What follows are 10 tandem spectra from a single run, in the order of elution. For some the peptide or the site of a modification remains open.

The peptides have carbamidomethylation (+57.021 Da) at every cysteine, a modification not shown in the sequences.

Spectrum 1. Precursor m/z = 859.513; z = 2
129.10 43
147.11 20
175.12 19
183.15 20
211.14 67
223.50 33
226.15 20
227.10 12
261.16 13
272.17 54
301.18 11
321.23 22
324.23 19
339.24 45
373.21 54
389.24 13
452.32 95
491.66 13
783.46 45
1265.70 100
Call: KPIIPQKEPSPLLEK selected as M+1 - fairly high
Marked peaks: 129.10 y1-18, 147.11 y1, 183.15 internal PI-28, 211.14 internal PI, 226.15 b2, 227.10 internal EP, 321.23 b3-18, 324.23 internal PII, 339.24 b3, 389.24 y3, 452.32 b4, 783.46 y7, 1265.70 y11

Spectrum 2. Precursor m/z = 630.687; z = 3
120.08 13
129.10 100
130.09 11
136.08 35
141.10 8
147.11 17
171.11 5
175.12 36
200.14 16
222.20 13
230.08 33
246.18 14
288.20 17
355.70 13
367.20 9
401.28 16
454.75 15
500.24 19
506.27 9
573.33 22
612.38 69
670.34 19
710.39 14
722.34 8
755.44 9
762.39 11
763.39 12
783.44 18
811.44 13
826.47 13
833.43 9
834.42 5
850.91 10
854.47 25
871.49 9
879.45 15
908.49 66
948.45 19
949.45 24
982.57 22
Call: LRDN(+0.98)GLLAKPTHGDIIR - fairly high
Marked peaks: 175.12 y1, 288.20 y2, 355.70 y6^2+, 367.20 b3-18, 401.28 y3, 454.75 y8^2+, 500.24 b4, 573.33 y5, 670.34 b6, 710.39 y6, 811.44 y7, 826.47 a8, 854.47 b8, 908.49 y8, 982.57 b9

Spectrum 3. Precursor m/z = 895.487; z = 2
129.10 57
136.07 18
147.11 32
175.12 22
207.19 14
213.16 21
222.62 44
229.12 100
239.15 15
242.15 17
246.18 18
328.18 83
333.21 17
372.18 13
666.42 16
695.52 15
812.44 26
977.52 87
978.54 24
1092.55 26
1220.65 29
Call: VEVLQKDPSSPLYSVK selected as M+1 - high
Marked peaks: 129.10 y1-18, 136.07 imm Y, 147.11 y1, 213.16 internal VL, 229.12 b2, 242.15 internal LQ, 246.18 y2, 328.18 b3, 333.21 y3, 812.44 b7, 977.52 y9, 1092.55 y10, 1220.65 y11

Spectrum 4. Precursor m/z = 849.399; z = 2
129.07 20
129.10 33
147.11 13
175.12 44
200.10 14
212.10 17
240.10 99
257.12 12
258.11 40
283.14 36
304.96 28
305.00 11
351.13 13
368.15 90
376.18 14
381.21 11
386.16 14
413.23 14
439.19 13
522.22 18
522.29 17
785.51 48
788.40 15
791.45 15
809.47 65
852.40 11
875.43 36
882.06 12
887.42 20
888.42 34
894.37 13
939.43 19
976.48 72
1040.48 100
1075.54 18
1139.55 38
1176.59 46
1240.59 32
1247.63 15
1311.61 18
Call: EQQATVTSSIM(+15.99)QAMR selected as M+1 - medium; or EQQATVTSSIMQAM(+15.99)R selected as M+1 - very low
Marked peaks (top candidate): 175.12 y1, 200.10 internal QA, 240.10 b2-18, 257.12 internal QQ, 258.11 b2, 368.15 b3-18, 386.16 b3, 439.19 b4-18, 788.40 y7-64, 852.40 y7, 875.43 y8-64, 939.43 y8, 976.48 y9-64, 1040.48 y9, 1075.54 y10-64, 1139.55 y10, 1176.59 y11-64, 1240.59 y11, 1247.63 y12-64, 1311.61 y12

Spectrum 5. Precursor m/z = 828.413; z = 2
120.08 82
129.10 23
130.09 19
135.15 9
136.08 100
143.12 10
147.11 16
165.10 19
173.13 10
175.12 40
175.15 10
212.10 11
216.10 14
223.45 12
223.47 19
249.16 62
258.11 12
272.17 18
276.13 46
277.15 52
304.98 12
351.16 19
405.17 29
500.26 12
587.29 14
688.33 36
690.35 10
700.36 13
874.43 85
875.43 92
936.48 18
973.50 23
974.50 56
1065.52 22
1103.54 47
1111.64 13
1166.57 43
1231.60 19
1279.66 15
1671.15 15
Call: LYFQEVSVTSGGNPR selected as M+2 - high
Marked peaks: 120.08 imm F, 136.08 imm Y, 175.12 y1, 212.10 internal NP, 249.16 a2, 258.11 internal QE, 272.17 y2, 276.13 internal FQ, 277.15 b2, 405.17 internal FQE, 500.26 y5, 587.29 y6, 688.33 y7, 874.43 y9, 875.43 y9 M+1, 973.50 y10, 974.50 y10 M+1

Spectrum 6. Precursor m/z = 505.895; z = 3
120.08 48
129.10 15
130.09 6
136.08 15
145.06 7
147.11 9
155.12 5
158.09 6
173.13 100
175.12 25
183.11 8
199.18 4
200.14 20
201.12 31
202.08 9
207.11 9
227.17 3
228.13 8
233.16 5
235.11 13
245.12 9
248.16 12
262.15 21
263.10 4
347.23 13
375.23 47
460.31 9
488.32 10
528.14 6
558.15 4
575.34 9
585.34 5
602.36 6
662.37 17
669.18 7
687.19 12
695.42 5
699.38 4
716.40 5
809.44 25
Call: SGGMSNELNNIISR with an aluminium ion in place of three protons (+23.958 Da) (unlocalised) - fairly high
Marked peaks: 145.06 b2, 158.09 y1-17, 175.12 y1, 202.08 b3, 245.12 y2-17, 262.15 y2, 375.23 y3, 488.32 y4, 585.34 y5-17, 602.36 y5, 669.18 b7-18, 687.19 b7, 699.38 y6-17, 716.40 y6

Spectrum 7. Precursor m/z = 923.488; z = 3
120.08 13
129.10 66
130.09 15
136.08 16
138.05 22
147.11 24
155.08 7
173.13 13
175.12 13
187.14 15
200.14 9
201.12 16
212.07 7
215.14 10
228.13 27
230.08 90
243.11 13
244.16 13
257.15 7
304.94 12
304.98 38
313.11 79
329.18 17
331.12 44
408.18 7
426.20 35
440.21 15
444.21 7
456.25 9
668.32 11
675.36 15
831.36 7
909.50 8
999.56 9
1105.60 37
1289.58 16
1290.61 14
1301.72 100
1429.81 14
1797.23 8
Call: NDTLNPDINIDLKPTAVLRPYQEK selected as M+1 - fairly high
Marked peaks: 129.10 y1-18, 130.09 y1-17, 136.08 imm Y, 147.11 y1, 187.14 internal TL-28, 200.14 internal LN-28, 212.07 b2-18, 215.14 internal TL, 228.13 internal LN, 230.08 b2, 313.11 b3-18, 329.18 internal TLN, 331.12 b3, 426.20 b4-18, 440.21 internal LNPD, 444.21 b4, 668.32 internal PDINID, 999.56 y17^2+, 1105.60 y19^2+, 1301.72 y11, 1429.81 y12

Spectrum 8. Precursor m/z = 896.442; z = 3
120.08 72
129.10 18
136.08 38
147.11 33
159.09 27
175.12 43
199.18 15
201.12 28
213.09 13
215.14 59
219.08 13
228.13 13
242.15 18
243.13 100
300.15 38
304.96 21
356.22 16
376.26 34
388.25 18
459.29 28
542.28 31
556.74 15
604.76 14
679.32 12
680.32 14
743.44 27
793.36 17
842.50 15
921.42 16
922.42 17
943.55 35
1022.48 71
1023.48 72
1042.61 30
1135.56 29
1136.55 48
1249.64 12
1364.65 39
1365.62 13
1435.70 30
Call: QFDQDHNINLASMEVTVNAVAGALK selected as M+2 - fairly high
Marked peaks: 120.08 imm F, 129.10 y1-18, 147.11 y1, 228.13 internal VAG, 242.15 internal AVA, 388.25 y4, 459.29 y5, 556.74 b9^2+, 604.76 b10-17^2+, 743.44 y8, 842.50 y9, 922.42 b16^2+, 943.55 y10, 1042.61 y11, 1365.62 b12-18

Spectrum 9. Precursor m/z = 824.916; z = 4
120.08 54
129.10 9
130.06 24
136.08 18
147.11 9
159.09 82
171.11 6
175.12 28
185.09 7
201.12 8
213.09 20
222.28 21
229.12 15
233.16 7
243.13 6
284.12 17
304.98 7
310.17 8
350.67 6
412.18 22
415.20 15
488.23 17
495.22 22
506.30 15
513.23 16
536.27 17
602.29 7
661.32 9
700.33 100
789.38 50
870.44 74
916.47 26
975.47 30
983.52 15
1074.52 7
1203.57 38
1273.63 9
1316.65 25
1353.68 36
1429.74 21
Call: REEFVQWVELLPDAQTPSWLGLPNNAER selected as M+2 - fairly high
Marked peaks: 120.08 imm F, 159.09 imm W, 171.11 internal LG, 175.12 y1, 185.09 internal PS, 201.12 internal VE-28, 213.09 internal PD, 229.12 internal VE, 243.13 internal EL, 284.12 internal PDA, 350.67 y6^2+, 412.18 internal PDAQ, 415.20 b3, 488.23 b7^2+, 513.23 internal PDAQT, 602.29 b9^2+, 661.32 b5, 700.33 y6, 789.38 b6, 870.44 y8, 975.47 b7, 983.52 y9, 1203.57 b9, 1316.65 b10, 1353.68 y12, 1429.74 b11

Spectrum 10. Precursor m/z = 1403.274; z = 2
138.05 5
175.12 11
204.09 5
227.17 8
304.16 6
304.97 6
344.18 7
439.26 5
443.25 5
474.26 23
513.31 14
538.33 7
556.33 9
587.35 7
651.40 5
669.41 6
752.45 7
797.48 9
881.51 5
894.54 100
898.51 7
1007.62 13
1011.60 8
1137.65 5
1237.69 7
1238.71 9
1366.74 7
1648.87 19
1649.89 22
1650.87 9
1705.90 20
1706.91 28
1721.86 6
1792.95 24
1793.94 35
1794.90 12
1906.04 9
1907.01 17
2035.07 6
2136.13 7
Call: LLVTELTQLSGPGQETELPPLLGLER selected as M+2 - high
Marked peaks: 175.12 y1, 227.17 b2, 304.16 y2, 344.18 internal TEL, 443.25 internal LVTE, 474.26 y4, 538.33 b5-18, 556.33 b5, 587.35 y5, 651.40 b6-18, 669.41 b6, 752.45 b7-18, 797.48 y7, 894.54 y8, 898.51 b8, 1007.62 y9, 1011.60 b9, 1137.65 b11-18, 1237.69 y11, 1366.74 y12, 1648.87 y15, 1649.89 y15 M+1, 1705.90 y16, 1706.91 y16 M+1, 1792.95 y17, 1793.94 y17 M+1

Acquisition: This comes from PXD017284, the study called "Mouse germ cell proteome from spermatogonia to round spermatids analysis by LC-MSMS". Derived from Mus musculus. Recorded for this sample: material: male germ cells; fraction: fraction 3. The protease here was trypsin. The instrument was Q Exactive HF, and the fragmentation method was HCD.